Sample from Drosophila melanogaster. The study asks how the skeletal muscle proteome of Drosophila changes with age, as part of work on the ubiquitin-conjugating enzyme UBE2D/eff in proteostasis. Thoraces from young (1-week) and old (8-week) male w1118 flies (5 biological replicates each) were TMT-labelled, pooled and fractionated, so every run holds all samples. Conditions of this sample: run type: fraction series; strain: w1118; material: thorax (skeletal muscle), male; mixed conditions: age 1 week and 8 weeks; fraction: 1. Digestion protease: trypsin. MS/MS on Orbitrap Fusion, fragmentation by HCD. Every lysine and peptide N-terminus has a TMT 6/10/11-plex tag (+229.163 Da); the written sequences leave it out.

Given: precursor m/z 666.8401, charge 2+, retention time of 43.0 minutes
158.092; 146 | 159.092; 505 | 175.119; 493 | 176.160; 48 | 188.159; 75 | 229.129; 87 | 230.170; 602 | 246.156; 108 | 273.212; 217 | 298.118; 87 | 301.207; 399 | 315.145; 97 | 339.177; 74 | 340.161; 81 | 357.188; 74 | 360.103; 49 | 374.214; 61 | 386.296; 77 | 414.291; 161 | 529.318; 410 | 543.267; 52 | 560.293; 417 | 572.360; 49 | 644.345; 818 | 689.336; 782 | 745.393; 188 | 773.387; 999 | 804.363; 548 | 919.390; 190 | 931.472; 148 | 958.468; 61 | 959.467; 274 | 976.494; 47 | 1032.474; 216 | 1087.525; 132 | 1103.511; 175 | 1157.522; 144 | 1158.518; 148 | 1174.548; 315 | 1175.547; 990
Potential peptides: {"AIDDEWQAR": "99%"}
Molecular formula: C55[13C]4H90N15[15N]O19; Calculated mass: 1331.6673 Da; Error: -1.2 ppm; Intensity explained: 78%; Backbone bonds with an ion: 8 of 8
What each peak is:
- b(5), 773.387
- b(4), 644.345
- y(5), 689.336
- tag ion, 230.170
- y(6), 804.363
- immonium W, 159.092
- y(1), 175.119
- y(4), 560.293
- b(3), 529.318
- b(1), 301.207
- b(6), 959.467
- a(1), 273.212
- y(8), 1032.474
- y(7), 919.390
- a(5), 745.393
- b(2), 414.291
- a(6), 931.472
- y(1)-17, 158.092
- b(7), 1087.525
- y(2), 246.156
- internal WQ, 315.145
- y(2)-17, 229.129
- a(2), 386.296
- y(3)-17, 357.188
- y(3), 374.214
- y(4)-17, 543.267
- internal DDE, 360.103